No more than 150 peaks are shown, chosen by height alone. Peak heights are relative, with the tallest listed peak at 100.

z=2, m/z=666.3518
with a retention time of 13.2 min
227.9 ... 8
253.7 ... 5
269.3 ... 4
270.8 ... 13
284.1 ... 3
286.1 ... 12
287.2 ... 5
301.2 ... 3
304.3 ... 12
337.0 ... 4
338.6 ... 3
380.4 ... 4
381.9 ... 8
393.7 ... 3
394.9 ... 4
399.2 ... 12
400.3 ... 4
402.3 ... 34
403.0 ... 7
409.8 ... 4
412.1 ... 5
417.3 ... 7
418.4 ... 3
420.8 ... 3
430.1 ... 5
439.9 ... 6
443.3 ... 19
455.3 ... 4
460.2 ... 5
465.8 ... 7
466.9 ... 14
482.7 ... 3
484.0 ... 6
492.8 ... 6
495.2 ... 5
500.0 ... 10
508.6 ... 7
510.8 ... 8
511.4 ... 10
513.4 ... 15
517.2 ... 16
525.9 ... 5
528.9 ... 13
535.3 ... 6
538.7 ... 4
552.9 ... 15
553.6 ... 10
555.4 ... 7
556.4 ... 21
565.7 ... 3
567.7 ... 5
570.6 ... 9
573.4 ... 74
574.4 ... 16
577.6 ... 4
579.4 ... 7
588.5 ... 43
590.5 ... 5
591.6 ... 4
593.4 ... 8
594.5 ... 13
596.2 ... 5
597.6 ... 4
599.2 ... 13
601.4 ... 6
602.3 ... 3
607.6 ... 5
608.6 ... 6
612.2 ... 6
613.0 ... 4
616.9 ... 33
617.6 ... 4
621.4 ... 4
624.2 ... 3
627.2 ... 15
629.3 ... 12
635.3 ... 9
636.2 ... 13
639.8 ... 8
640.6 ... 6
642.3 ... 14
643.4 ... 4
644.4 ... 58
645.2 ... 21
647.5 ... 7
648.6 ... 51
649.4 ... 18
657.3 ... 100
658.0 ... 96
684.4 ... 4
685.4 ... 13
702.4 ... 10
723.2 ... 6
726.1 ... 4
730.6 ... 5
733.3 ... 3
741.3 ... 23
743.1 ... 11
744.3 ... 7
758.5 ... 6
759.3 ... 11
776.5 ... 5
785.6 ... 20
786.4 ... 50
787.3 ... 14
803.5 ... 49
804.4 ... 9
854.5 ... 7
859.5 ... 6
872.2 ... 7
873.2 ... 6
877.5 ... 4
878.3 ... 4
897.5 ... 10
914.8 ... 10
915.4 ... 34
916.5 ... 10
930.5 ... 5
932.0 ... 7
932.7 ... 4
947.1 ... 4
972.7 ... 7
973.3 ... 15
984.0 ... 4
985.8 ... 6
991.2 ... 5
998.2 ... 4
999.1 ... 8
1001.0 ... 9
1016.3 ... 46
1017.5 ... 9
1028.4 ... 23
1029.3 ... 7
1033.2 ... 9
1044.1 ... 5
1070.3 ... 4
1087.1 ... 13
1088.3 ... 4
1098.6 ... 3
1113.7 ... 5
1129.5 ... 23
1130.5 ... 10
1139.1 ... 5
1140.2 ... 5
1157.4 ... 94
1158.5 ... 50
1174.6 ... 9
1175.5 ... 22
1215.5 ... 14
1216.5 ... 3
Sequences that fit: {"VGAATETELRER": "99%"}
Formula: C54H94N18O21
Monoisotopic mass: 1330.6841 Da
Share of listed intensity explained: 42%
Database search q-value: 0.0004
Source protein: Chaperonin GroEL (groEL, A0A2T5I8C0)
Species: Trichococcus patagoniensis
Order taken from the database: T5-E6
Fragment matches:
227.9,b3+
286.1,y2-H2O+
304.3,y2+
402.3,y6++
460.2,y3+
517.2,y8++
552.9,y9++
573.4,y4+
574.4,y4+ 13C
588.5,y10++
612.2,b7-H2O+
616.9,y11++
657.3,p-H2O++
658.0,p-NH3++
702.4,y5+
741.3,b8-H2O+
759.3,b8+
803.5,y6+
804.4,y6+ 13C
872.2,b9+
1028.4,b10+
1029.3,b10+ 13C
1033.2,y8+
1157.4,b11+
1158.5,b11+ 13C
1175.5,y10+
1215.5,y11-NH3+
1216.5,y11-NH3+ 13C

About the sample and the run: Source organism: Trichococcus patagoniensis. Recorded for this sample: strain: DSM 18806T; material: cells; treatment: growth at 0 °C; extract: French press lysate, in-gel tryptic digest; fraction: gel slice b. Digestion of the proteins employed trypsin. MS instrument: LTQ Orbitrap | fragmentation: CID. Low-resolution MS/MS; allow 0.5 m/z on fragment masses.